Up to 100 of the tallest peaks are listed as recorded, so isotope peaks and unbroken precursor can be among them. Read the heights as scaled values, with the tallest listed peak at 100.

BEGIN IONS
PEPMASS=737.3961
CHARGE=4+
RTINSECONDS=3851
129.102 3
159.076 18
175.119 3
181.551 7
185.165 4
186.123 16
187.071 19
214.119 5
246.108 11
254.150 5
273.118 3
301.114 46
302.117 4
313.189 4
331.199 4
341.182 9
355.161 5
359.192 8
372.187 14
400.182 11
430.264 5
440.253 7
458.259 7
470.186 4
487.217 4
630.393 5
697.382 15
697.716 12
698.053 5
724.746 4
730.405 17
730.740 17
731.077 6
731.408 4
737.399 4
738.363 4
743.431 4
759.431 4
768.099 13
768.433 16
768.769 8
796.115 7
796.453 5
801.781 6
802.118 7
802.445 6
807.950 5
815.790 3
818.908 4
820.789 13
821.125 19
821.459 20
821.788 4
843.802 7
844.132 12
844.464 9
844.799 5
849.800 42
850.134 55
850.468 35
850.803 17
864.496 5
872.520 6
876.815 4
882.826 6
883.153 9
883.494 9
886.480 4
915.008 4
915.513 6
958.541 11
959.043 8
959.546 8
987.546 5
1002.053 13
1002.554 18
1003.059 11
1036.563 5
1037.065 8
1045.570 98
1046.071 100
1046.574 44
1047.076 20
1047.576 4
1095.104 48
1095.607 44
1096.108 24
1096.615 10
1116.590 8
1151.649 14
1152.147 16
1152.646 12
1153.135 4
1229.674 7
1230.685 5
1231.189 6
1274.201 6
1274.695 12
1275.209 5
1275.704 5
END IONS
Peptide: DANVSGTLVSSSTLEKKIEDLEKEVVR, probability 99%
Mods: none; Theoretical neutral mass: 2945.5557 Da; Bond coverage: 20 of 26; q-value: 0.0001; Protein match: PRKC apoptosis WT1 regulator protein (PAWR, Q96IZ0); Taxon: Homo sapiens; Order not shown by the fragments: D1-A2, S12-T13, K23-V26
Peak annotations: 175.119 -> y1, 630.393 -> y5, 759.431 -> y6, 872.520 -> y7, 987.546 -> y8, 1116.590 -> y9, 1229.674 -> y10, 743.431 -> y12 2+, 807.950 -> y13 2+, 864.496 -> y14 2+, 958.541 -> y16 2+, 1002.053 -> y17 2+, 1045.570 -> y18 2+, 697.382 -> y18 3+, 1095.104 -> y19 2+, 730.405 -> y19 3+, 1151.649 -> y20 2+, 768.099 -> y20 3+, 801.781 -> y21 3+, 820.789 -> y22 3+, 1274.201 -> y23 2+, 849.800 -> y23 3+, 882.826 -> y24 3+, 187.071 -> b2, 301.114 -> b3, 400.182 -> b4, 487.217 -> b5, 1036.563 -> y18-H2O 2+, 1037.065 -> y18-NH3 2+, 470.186 -> b5-NH3, 159.076 -> a2, 273.118 -> a3, 372.187 -> a4, 737.399 -> parent 4+, 186.123 -> internal NV-CO, 214.119 -> internal NV, 246.108 -> internal SGT, 359.192 -> internal SGTL, 302.117 -> b3 M+1, 697.716 -> y18 3+ M+1, 698.053 -> y18 3+ M+2, 730.740 -> y19 3+ M+1, 731.077 -> y19 3+ M+2, 731.408 -> y19 3+ M+3, 768.433 -> y20 3+ M+1, 768.769 -> y20 3+ M+2, 802.118 -> y21 3+ M+1, 802.445 -> y21 3+ M+2, 821.125 -> y22 3+ M+1, 821.459 -> y22 3+ M+2, 821.788 -> y22 3+ M+3, 850.134 -> y23 3+ M+1, 850.468 -> y23 3+ M+2, 850.803 -> y23 3+ M+3, 883.153 -> y24 3+ M+1, 883.494 -> y24 3+ M+2, 959.043 -> y16 2+ M+1, 959.546 -> y16 2+ M+2, 1002.554 -> y17 2+ M+1, 1003.059 -> y17 2+ M+2, 1046.071 -> y18 2+ M+1, 1046.574 -> y18 2+ M+2, 1047.076 -> y18 2+ M+3, 1095.607 -> y19 2+ M+1, 1096.108 -> y19 2+ M+2, 1096.615 -> y19 2+ M+3, 1152.147 -> y20 2+ M+1, 1152.646 -> y20 2+ M+2, 1230.685 -> y10 M+1, 1274.695 -> y23 2+ M+1

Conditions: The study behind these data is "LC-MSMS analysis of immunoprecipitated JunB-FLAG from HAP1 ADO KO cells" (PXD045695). Biological source: Homo sapiens. Flag-Trap immunoprecipitation of JUNB-FLAG, on-bead reduction (DTT), alkylation (chloroacetamide), overnight Arg-C digestion, C18 desalting; nanoLC (Ultimate 3000, EASY-spray) coupled to Orbitrap Eclipse, label-free DDA. Conditions of this sample: strain: HAP1; material: cells; genotype: ADO knockout, transfected with JUNB-FLAG plasmid; health: chronic myelogenous leukemia derived cell line; treatment: non-targeting control siRNA; dose: 25 nM siRNA; medium: IMDM; extract: JUNB-FLAG immunoprecipitation (Flag-Trap), Arg-C digest. MS/MS on Orbitrap Eclipse, fragmentation by HCD.